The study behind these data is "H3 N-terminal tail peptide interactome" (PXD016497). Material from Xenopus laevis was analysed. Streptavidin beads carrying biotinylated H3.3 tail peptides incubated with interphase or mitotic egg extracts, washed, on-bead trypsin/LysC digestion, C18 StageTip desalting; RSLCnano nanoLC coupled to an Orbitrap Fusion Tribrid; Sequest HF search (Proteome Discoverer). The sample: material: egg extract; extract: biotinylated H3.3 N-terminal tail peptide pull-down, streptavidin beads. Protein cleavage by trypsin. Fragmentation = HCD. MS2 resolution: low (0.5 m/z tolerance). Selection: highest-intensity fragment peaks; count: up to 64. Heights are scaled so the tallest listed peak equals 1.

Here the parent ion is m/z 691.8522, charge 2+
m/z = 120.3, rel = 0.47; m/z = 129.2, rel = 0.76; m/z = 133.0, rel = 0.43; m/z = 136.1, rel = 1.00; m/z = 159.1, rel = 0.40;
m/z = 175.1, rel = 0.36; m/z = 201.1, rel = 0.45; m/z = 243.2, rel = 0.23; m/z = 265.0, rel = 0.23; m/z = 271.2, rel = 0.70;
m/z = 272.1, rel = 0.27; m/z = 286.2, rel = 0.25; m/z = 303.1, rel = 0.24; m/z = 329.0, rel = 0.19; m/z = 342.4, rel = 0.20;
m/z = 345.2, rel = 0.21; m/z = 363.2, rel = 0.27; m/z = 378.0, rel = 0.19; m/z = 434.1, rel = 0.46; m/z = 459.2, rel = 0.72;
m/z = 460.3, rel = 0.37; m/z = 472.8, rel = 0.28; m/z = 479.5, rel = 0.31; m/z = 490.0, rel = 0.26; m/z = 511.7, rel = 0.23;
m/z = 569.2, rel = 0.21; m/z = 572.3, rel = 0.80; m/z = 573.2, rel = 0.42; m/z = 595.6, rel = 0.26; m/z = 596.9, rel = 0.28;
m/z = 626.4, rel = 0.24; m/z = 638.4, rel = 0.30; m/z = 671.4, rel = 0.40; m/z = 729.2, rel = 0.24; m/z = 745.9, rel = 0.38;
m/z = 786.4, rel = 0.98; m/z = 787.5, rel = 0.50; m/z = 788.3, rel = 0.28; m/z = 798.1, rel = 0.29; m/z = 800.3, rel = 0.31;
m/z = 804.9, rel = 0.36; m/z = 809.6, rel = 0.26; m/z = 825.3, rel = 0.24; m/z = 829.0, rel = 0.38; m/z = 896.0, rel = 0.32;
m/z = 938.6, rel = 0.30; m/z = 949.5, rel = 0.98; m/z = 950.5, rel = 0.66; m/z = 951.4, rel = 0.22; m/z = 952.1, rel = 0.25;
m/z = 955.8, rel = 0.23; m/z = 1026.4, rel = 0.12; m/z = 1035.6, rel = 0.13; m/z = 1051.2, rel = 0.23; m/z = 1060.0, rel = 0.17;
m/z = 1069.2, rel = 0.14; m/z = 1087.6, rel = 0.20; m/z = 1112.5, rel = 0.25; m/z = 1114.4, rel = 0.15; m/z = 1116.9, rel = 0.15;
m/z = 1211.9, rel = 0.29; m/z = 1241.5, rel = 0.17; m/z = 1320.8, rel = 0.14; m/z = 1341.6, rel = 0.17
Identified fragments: 175.1 [y1 +R]; 303.1 [y2 +Q]; 459.2 [y4 +GV]; 572.3 [y5 +L]; 671.4 [y6 +V]; 786.4 [y7 +D]; 949.5 [y8 +Y]; 1112.5 [y9 +Y]; 1241.5 [y10 +E]; 271.2 [b2 +[+42.0106]-VE]; 434.1 [b3 +Y]; 243.2 [a2]; 569.2 [a4]; 136.1 [immonium Y]; 787.5 [y7 isotope]; 950.5 [y8 isotope]
Putative peptide: [+42.0106]-VEYYDVLGVQR
Conf.: very high, 99%
Other contenders: none
Elemental formula: C63H95N15O20
Calculated monoisotopic mass: 1381.6878 Da
Precursor error: +1.5 ppm
Explained intensity: 40%
Cleavages seen: 9 of 10
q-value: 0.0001
Observed mass: 1381.690 Da